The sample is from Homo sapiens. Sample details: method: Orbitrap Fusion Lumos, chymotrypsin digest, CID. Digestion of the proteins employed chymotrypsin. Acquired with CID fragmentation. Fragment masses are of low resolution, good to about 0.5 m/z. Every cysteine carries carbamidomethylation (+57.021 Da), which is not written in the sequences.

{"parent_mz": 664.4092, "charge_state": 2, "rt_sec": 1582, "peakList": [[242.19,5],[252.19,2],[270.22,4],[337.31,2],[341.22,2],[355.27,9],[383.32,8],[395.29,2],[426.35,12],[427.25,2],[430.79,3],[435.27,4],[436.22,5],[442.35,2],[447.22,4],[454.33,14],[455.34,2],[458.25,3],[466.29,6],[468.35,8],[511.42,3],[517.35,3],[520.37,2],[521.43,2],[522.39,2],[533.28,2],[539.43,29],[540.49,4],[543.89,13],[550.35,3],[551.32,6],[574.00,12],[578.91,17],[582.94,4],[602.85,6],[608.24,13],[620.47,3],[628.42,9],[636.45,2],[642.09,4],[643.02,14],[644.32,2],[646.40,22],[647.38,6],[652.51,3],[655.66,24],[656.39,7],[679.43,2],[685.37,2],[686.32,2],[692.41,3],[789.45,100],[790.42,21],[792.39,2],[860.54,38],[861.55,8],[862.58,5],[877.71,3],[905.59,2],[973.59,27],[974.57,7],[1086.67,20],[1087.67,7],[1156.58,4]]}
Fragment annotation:
789.45 → y6
860.54 → y7
539.43 → b5
973.59 → y8
655.66 → prec-H2O²⁺
790.42 → y6+i
1086.67 → y9
608.24 → y10²⁺
543.89 → y9²⁺
574.00 → b10²⁺
355.27 → b3
468.35 → b4
861.55 → y7+i
974.57 → y8+i
1087.67 → y9+i
466.29 → y3
862.58 → b8
242.19 → b2
540.49 → b5+i
511.42 → a5
430.79 → y7²⁺
692.41 → y5
337.31 → b3-H2O
522.39 → b5-NH3
395.29 → y6²⁺
636.45 → b6
Putative peptide: IKIIAPPERKY, near certain, 99%
Modified residues: none | Theoretical neutral mass: 1326.8024 Da | Precursor mass error: +1.1 ppm | Backbone bonds with an ion: 8 of 10 | Observed mass: 1326.804 Da